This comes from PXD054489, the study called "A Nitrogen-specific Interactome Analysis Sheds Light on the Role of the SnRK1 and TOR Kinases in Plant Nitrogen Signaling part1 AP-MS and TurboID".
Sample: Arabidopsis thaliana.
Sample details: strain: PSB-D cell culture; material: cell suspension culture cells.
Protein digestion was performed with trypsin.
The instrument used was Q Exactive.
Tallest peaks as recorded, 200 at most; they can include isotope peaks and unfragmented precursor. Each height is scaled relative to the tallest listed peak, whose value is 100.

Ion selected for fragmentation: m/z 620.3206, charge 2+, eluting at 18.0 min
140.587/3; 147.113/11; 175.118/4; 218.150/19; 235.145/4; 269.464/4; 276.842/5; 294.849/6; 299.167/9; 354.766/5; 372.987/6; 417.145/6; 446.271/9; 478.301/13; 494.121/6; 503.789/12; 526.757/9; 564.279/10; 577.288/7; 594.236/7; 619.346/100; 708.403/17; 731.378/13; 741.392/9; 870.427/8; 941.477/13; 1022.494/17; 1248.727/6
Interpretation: LGQAEHALSDAK
Confidence in the match: probable
Could also be: nothing close
Calculated mass: 1238.6255 Da
Error: +0.9 ppm
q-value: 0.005
Order not shown by the fragments: L1-Q3, H6-D10
What each peak is:
mz,ion
147.113,y1
218.150,y2
299.167,b3
526.757,y10-NH3 2+
741.392,y7
870.427,y8
941.477,y9
1022.494,b10